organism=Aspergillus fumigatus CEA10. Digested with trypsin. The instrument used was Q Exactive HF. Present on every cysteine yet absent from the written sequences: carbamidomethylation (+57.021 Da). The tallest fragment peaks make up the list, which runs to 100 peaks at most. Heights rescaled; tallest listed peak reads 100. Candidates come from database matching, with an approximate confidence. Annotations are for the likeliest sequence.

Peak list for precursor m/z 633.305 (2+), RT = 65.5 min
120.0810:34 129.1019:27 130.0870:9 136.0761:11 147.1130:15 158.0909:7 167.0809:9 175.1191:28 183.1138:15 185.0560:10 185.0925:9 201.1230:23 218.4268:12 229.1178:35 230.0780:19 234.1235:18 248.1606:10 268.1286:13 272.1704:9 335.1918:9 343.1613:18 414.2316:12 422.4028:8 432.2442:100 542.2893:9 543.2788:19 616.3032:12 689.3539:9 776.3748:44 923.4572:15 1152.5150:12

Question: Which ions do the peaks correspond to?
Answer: y1 +K = 147.1130, y2 +T = 248.1606, y3 +S = 335.1918, y4 +P = 432.2442, y6 +EQ = 689.3539, y7 +S = 776.3748, y8 +F = 923.4572, y10 +DN = 1152.5150, b2 +ID = 229.1178, b3 +N = 343.1613, y1-H2O = 129.1019, y1-NH3 = 130.0870, y4-H2O = 414.2316, y5-H2O = 542.2893, y5-NH3 = 543.2788, a2 = 201.1230, internal-PS-H2O = 167.0809, internal-PS = 185.0925, internal-DN = 230.0780, imm. F = 120.0810

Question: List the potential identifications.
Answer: IDNFSEQPSTK - 99%

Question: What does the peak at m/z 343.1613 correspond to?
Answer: At m/z 343.1613 the ion is b3, which denotes the first 3 residues (IDN), charge 1+.